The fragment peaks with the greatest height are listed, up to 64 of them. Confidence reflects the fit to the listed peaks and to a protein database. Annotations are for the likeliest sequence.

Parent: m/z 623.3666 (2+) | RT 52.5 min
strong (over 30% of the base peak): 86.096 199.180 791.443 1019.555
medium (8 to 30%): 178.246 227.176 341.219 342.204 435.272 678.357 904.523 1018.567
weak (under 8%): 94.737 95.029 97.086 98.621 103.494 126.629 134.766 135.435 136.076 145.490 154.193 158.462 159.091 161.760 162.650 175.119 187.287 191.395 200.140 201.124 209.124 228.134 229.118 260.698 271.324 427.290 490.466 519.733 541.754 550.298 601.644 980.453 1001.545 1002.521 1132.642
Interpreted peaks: 1019.555 is y8; 199.180 is a2; 791.443 is y6; 86.096 is imm. L/I; 678.357 is y5; 227.176 is b2; 904.523 is y7; 435.272 is y3; 342.204 is b3; 175.119 is y1; 550.298 is y4; 1001.545 is y8-H2O; 201.124 is int IN(deam)-CO; 1132.642 is y9; 1002.521 is y8-NH3; 229.118 is int IN(deam)
Top hit: IIN(deam)IIQDFIR
Certainty: near certain
Mods: deamidation on N3
Elemental formula: C58H96N14O16
Calculated monoisotopic mass: 1244.7129 Da
Intensity explained: 72%
Observed mass: 1244.719 Da
Residues the ladder does not order: F8-I9

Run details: The sample was prepared from Prevotella intermedia ATCC 25611 = DSM 20706. Conditions of this sample: strain: ATCC 25611. Enzymatic digestion was performed using trypsin. Source instrument: Orbitrap Fusion Lumos.